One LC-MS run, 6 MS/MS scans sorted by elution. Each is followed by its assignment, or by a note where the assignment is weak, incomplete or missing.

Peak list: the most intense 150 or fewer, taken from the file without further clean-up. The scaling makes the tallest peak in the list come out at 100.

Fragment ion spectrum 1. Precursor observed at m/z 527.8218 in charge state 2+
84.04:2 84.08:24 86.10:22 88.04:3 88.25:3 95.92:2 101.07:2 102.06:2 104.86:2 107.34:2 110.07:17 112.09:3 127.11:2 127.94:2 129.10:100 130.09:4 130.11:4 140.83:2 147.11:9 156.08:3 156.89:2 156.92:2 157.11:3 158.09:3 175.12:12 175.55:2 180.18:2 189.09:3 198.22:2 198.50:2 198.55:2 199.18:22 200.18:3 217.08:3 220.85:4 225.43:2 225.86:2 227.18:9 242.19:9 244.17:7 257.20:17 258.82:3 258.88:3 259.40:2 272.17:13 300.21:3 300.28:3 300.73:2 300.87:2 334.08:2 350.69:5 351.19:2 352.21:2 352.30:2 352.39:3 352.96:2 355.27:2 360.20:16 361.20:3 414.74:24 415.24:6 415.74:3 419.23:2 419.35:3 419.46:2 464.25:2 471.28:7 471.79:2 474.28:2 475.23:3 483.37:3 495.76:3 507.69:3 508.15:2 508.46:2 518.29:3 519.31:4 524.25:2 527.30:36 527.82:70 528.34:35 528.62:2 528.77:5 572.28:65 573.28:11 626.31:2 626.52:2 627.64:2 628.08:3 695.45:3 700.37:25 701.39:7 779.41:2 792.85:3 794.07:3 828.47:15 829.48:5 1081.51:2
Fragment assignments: 84.04 [Imm-Q-NH3], 84.08 [Imm-K-NH3], 86.10 [Imm-L/I], 88.04 [Imm-D], 101.07 [Imm-Q], 112.09 [Imm-R-NH3], 157.11 [y1-H2O], 158.09 [y1-NH3], 175.12 [y1], 199.18 [a2], 200.18 [a2 isotope], 227.18 [b2], 242.19 [b4²⁺], 257.20 [int KK], 350.69 [y6²⁺], 351.19 [y6²⁺ isotope], 355.27 [b3], 360.20 [y3], 361.20 [y3 isotope], 414.74 [y7²⁺], 415.24 [y7²⁺ isotope], 415.74 [y7²⁺ 2nd isotope], 471.28 [y8²⁺], 471.79 [y8²⁺ isotope], 475.23 [y4], 483.37 [b4], 519.31 [precursor-NH3²⁺], 527.82 [precursor²⁺], 572.28 [y5], 573.28 [y5 isotope], 695.45 [b6], 700.37 [y6], 828.47 [y7]
Match: LLKKPDQGR, probability 0.99
Formula: C46H83N15O13; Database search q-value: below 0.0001

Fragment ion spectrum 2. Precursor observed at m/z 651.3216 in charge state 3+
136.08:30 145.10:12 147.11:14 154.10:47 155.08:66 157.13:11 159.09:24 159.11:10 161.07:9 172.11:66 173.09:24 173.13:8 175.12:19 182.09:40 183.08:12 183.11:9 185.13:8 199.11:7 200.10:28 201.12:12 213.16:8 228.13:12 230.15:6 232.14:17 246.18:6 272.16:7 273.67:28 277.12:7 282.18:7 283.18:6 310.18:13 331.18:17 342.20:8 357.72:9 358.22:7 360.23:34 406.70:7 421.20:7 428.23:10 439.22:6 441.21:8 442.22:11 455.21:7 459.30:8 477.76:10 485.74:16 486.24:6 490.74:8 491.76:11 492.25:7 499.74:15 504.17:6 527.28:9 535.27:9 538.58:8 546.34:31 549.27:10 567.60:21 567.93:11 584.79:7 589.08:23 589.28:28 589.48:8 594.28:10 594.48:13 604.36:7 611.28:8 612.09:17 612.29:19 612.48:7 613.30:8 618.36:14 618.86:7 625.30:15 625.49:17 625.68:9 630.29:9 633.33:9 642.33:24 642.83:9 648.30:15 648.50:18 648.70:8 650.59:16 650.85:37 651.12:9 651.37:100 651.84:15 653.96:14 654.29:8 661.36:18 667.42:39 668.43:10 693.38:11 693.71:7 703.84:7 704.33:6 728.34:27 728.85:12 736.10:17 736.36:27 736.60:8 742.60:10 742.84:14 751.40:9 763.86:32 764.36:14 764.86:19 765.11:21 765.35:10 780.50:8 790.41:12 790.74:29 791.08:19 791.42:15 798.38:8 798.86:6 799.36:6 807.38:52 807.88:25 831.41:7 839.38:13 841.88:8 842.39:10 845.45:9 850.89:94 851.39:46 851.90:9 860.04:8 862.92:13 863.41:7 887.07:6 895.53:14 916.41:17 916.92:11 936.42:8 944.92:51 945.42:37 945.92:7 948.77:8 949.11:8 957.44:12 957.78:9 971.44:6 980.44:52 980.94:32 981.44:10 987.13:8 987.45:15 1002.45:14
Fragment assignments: 147.11 [y1], 159.09 [Imm-W], 173.13 [y3²⁺], 228.13 [b2], 246.18 [y2], 604.36 [y6], 751.40 [y7], 862.92 [y16²⁺]
Match: LNSGGRWDSEVM[Oxidation]ASTVVK, probability 0.60

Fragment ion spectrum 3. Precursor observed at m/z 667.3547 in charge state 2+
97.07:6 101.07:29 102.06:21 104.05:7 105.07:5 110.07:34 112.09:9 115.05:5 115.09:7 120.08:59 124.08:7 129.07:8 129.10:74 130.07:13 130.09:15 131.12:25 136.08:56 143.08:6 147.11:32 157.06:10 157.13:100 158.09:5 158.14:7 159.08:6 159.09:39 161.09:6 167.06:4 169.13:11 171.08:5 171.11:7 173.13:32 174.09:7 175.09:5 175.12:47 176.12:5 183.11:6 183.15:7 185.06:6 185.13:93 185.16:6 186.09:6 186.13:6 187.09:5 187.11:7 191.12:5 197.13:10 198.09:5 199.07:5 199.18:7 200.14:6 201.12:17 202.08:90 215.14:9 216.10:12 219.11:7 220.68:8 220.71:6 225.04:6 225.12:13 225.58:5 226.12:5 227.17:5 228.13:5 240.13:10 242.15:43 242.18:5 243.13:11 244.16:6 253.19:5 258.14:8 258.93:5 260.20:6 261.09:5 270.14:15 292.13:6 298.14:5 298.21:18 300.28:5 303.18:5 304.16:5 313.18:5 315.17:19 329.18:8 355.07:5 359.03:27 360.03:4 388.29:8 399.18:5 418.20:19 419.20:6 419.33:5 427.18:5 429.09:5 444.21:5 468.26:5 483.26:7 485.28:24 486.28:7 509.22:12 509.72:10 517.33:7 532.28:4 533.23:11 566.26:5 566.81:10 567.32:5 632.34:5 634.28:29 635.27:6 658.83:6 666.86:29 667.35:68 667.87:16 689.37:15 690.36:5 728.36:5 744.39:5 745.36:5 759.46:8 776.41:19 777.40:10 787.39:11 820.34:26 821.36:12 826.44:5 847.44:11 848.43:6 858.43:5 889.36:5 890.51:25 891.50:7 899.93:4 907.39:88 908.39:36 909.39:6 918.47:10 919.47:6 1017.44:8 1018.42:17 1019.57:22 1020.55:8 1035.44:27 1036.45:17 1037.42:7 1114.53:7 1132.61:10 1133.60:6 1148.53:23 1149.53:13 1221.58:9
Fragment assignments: 102.06 [Imm-E], 104.05 [Imm-M], 129.10 [y1-H2O], 130.09 [y1-NH3], 147.11 [y1], 174.09 [a2], 185.06 [b2-NH3], 202.08 [b2], 260.20 [y2], 298.14 [b3-NH3], 315.17 [b3], 388.29 [y3], 427.18 [b4-NH3], 444.21 [b4], 517.33 [y4], 566.81 [y9²⁺], 667.35 [precursor²⁺], 759.46 [y6], 890.51 [y7]
Match: SNLEMEIEKLK, probability 0.99
Formula: C57H100N14O20S; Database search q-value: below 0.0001

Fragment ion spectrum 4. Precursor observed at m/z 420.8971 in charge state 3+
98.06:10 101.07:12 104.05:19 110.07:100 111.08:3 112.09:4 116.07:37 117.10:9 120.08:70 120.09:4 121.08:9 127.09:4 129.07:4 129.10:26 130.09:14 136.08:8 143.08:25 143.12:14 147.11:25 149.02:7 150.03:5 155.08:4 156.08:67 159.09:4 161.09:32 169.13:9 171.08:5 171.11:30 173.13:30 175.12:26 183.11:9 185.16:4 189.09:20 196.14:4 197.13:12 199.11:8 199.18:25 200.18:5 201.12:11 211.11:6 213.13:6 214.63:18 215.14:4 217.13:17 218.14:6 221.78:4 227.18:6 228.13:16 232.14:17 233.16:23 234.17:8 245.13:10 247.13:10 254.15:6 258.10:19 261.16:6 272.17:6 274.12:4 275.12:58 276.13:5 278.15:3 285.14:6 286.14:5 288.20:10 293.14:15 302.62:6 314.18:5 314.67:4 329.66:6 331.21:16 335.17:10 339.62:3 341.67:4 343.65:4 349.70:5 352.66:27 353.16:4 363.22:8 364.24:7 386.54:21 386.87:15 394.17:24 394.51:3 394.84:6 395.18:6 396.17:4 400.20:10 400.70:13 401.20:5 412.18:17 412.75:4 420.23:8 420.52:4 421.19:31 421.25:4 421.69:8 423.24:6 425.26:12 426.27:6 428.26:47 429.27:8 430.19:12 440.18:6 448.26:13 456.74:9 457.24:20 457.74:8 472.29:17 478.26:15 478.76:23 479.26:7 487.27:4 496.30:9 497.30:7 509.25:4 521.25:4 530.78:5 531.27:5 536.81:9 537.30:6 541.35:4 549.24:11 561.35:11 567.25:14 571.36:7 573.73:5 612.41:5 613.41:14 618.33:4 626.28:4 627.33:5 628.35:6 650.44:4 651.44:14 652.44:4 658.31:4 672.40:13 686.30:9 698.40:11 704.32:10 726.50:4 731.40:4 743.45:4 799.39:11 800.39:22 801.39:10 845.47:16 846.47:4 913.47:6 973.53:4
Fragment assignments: 101.07 [Imm-Q], 104.05 [Imm-M], 110.07 [Imm-H], 111.08 [Imm-H isotope], 120.08 [Imm-F], 121.08 [Imm-F isotope], 129.10 [y1-H2O], 130.09 [y1-NH3], 147.11 [y1], 161.09 [a2], 171.08 [b2-H2O], 189.09 [b2], 278.15 [y2], 335.17 [y3], 341.67 [b6-H2O²⁺], 349.70 [y6²⁺], 423.24 [y7²⁺], 448.26 [y4], 478.76 [y8-NH3²⁺], 479.26 [y8-NH3²⁺ isotope], 487.27 [y8²⁺], 536.81 [y9²⁺], 537.30 [y9²⁺ isotope], 561.35 [y5], 698.40 [y6], 845.47 [y7], 846.47 [y7 isotope], 973.53 [y8]
Match: STVQFHILGMK, probability 0.99
Formula: C57H93N15O15S; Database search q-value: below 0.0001

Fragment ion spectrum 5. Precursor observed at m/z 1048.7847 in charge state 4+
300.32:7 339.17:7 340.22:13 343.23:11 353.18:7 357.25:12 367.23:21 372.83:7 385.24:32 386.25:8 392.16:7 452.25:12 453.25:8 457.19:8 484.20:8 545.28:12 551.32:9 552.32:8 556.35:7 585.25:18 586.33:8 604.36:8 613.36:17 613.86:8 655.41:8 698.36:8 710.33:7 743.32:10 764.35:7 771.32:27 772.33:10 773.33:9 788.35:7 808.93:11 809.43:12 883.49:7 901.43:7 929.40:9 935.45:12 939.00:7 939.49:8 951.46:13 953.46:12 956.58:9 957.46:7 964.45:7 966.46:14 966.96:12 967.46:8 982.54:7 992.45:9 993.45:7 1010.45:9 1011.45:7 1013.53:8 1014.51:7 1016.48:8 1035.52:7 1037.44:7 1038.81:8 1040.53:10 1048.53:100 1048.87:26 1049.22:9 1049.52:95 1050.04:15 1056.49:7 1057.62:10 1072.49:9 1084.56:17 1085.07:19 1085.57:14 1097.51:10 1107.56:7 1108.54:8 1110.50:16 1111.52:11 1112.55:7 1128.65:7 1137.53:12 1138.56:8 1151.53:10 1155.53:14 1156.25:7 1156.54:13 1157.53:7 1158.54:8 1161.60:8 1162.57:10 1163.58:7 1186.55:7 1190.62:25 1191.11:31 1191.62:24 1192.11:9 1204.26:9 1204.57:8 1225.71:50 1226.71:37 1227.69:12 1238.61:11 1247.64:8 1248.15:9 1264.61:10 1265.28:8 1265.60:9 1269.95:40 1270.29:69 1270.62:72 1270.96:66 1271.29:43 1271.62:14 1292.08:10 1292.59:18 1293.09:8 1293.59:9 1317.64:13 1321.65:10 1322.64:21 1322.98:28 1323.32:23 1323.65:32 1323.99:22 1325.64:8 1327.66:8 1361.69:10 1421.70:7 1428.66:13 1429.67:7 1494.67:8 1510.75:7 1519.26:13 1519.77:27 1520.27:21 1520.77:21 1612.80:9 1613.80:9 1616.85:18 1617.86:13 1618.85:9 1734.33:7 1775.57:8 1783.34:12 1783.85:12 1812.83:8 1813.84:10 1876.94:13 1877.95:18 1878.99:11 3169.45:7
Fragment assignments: 343.23 [y3], 357.25 [a4], 367.23 [b4-H2O], 385.24 [b4], 386.25 [b4 isotope], 392.16 [int YPM], 457.19 [int PTEE], 545.28 [int PSMTK], 556.35 [y5], 585.25 [int PTEEQ], 604.36 [y12-H2O²⁺], 613.36 [y12²⁺], 613.86 [y12²⁺ isotope], 655.41 [y6], 764.35 [int PDYKPY], 771.32 [int PTEEQW], 772.33 [int PTEEQW isotope], 773.33 [int PTEEQW 2nd isotope], 808.93 [y15²⁺], 809.43 [y15²⁺ isotope], 935.45 [b24³⁺], 939.00 [y17²⁺], 951.46 [b9-H2O], 956.58 [y9], 1057.62 [y10], 1084.56 [y19²⁺], 1128.65 [y11], 1137.53 [b10-H2O], 1138.56 [b10-NH3], 1190.62 [y21²⁺], 1191.11 [y21²⁺ isotope], 1191.62 [y21²⁺ 2nd isotope], 1192.11 [y21²⁺ 3rd isotope], 1225.71 [y12], 1226.71 [y12 isotope], 1269.95 [y33³⁺], 1270.29 [y33³⁺ isotope], 1270.62 [y33³⁺ 2nd isotope], 1270.96 [y33³⁺ 3rd isotope], 1321.65 [b12-H2O], 1322.64 [y35³⁺], 1322.98 [y35³⁺ isotope], 1323.32 [y35³⁺ 2nd isotope], 1323.65 [y35³⁺ 3rd isotope], 1510.75 [y27-NH3²⁺], 1519.26 [y27²⁺], 1519.77 [y27²⁺ isotope], 1520.27 [y27²⁺ 2nd isotope], 1520.77 [y27²⁺ 3rd isotope], 1616.85 [y15], 1617.86 [y15 isotope], 1618.85 [y15 2nd isotope]
Match: LLGTPTEEQWPSMTKLPDYKPYPMYPATTSLVNVVPK, probability 0.90
Formula: C194H299N43O56S2; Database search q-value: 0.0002

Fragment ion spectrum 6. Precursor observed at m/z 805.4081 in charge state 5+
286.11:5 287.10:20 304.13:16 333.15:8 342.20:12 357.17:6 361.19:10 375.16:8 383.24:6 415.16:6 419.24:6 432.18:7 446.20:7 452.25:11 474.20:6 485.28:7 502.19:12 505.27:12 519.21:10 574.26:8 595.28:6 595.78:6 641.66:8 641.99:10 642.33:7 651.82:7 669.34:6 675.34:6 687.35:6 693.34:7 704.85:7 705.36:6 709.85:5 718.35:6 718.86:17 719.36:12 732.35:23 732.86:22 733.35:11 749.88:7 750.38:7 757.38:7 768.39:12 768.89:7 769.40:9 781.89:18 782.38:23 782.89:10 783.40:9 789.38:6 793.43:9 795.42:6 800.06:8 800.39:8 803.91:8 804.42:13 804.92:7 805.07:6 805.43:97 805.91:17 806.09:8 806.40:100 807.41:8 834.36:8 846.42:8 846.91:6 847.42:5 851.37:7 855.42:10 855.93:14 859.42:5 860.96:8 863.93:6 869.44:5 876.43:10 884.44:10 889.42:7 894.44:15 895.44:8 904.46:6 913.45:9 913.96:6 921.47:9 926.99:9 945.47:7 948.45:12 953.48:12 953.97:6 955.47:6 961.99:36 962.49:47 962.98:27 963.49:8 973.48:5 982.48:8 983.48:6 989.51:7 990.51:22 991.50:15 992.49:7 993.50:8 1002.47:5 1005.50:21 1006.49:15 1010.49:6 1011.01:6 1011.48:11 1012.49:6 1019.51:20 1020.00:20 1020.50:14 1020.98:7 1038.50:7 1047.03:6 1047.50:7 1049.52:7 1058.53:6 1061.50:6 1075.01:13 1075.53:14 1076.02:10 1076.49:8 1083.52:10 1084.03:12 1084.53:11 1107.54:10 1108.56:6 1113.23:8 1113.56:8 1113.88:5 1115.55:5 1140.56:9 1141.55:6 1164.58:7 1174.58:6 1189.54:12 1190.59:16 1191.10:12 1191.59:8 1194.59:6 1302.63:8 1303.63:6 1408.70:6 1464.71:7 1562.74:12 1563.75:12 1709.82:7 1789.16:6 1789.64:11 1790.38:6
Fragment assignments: 342.20 [b3], 357.17 [int QDI], 361.19 [int FNV], 383.24 [y3], 641.66 [y16³⁺], 641.99 [y16³⁺ isotope], 642.33 [y16³⁺ 2nd isotope], 651.82 [b11²⁺], 757.38 [b13-NH3²⁺], 863.93 [b15-H2O²⁺], 869.44 [y22³⁺], 876.43 [y7-H2O], 894.44 [y7], 895.44 [y7 isotope], 904.46 [y15-H2O²⁺], 913.45 [y15²⁺], 913.96 [y15²⁺ isotope], 953.48 [y16-NH3²⁺], 953.97 [y16-NH3²⁺ isotope], 961.99 [y16²⁺], 962.49 [y16²⁺ isotope], 993.50 [y8], 1010.49 [y17-H2O²⁺], 1011.01 [y17-NH3²⁺], 1019.51 [y17²⁺], 1020.00 [y17²⁺ isotope], 1020.50 [y17²⁺ 2nd isotope], 1075.01 [y18-NH3²⁺], 1083.52 [y18²⁺], 1084.03 [y18²⁺ isotope], 1084.53 [y18²⁺ 2nd isotope], 1107.54 [y9], 1174.58 [b10], 1190.59 [y20²⁺], 1191.10 [y20²⁺ isotope], 1191.59 [y20²⁺ 2nd isotope], 1302.63 [b11], 1303.63 [b11 isotope]
Match: DLLTDEPFSRQDIITLQDPTNLDKFNVSNFYHVK, probability 0.90
Formula: C181H276N46O58; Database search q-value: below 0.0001

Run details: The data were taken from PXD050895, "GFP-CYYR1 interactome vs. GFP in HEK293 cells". The sample originates from Homo sapiens. The sample: strain: HEK293; material: cell lysate; extract: GFP-Trap affinity pull-down. Cleaved with trypsin. MS/MS on Q Exactive HF-X, fragmentation by HCD.